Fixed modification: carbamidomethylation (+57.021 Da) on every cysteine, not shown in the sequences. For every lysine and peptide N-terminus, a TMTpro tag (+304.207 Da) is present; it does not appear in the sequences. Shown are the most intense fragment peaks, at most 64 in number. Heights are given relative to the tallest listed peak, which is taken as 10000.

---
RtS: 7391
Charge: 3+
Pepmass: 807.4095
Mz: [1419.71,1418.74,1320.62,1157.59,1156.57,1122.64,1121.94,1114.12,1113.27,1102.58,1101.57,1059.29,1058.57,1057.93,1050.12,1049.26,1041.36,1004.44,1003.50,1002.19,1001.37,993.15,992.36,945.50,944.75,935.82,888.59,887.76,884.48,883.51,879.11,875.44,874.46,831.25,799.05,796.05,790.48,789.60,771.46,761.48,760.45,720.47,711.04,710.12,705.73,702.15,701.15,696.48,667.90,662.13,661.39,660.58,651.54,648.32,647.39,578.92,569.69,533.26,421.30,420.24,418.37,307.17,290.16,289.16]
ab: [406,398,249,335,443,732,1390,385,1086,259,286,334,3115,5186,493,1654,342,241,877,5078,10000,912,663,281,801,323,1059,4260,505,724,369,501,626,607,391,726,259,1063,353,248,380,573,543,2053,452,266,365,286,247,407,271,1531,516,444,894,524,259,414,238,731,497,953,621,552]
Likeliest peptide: ISNTYGTDYVQNLNLLQC
Probability correct: 99%
PTMs: only the fixed ones; Precursor mass error: +2.2 ppm; Share of listed intensity explained: 57%; Bonds covered: 13 of 17; Protein: NADH-ubiquinone oxidoreductase chain 4L (Mt-nd4l, P05507); Precursor neutral mass: 2419.207 Da
Explained peaks: y2 307.17, y3 420.24, y4 533.26, y5 647.39, y6 760.45, y7 874.46, y9 1101.57, b1 418.37, b4 720.47, b5 883.51, b8 1156.57, b9²⁺ 660.58, b10 1418.74, b10²⁺ 710.12, b13²⁺ 887.76, b14²⁺ 944.75, b15²⁺ 1001.37, b16²⁺ 1057.93, b17²⁺ 1121.94, y2-H2O 289.16, y2-NH3 290.16, y3 isotope 421.30, y5 isotope 648.32, b5 isotope 884.48, b8 isotope 1157.59, b10 isotope 1419.71

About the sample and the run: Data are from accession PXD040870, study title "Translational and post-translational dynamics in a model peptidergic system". Sampled organism(s): Rattus norvegicus. Experimental condition: strain: Sprague Dawley; material: supraoptic nucleus (neuronal cell bodies); group: treatments mixed within TMT plex: control and 48 h water deprivation; fraction: 13. The proteins underwent trypsin digestion. Tandem mass spectra were obtained on Orbitrap Fusion Lumos by means of CID fragmentation. Fragment tolerance: 0.5 m/z.